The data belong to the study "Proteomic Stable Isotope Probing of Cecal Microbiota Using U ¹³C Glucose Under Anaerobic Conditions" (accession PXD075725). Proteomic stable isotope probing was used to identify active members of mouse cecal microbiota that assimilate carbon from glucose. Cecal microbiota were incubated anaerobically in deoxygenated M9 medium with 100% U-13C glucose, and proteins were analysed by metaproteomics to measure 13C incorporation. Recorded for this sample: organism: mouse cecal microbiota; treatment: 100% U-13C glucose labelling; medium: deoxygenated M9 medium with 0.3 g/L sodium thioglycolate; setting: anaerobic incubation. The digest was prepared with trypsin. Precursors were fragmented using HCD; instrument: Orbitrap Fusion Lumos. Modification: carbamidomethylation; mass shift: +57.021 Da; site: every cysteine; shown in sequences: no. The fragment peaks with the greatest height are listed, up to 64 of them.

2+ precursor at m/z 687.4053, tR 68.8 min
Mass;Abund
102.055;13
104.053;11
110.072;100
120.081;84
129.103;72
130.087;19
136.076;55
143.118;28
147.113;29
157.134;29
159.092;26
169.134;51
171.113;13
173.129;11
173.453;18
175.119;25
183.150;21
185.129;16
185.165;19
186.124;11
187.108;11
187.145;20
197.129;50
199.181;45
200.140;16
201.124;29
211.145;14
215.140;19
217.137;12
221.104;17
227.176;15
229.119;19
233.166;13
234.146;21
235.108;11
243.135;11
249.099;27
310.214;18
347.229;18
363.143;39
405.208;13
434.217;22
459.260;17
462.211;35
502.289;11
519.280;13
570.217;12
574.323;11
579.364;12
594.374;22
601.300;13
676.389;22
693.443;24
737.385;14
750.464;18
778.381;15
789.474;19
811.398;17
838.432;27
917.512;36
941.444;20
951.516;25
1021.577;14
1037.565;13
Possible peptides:
- LIPVITFAN[Deamidated]GLSK | fairly confident
Modified residues: deamidation on N9 | Chemical formula: C65H108N14O18 | Theoretical neutral mass: 1372.7966 Da | Mass error: -0.4 ppm | Backbone bonds with an ion: 8 of 12 | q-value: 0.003 | Measured neutral mass: 1372.796 Da
Matched peaks:
* 120.08 = F immonium
* 129.10 = y1-H2O
* 199.18 = a2
* 147.11 = y1
* 838.43 = y8
* 951.52 = y9
* 234.15 = y2
* 130.09 = y1-NH3
* 347.23 = y3
* 310.21 = int IPV
* 227.18 = b2
* 737.39 = y7
* 519.28 = y5
* 574.32 = y11++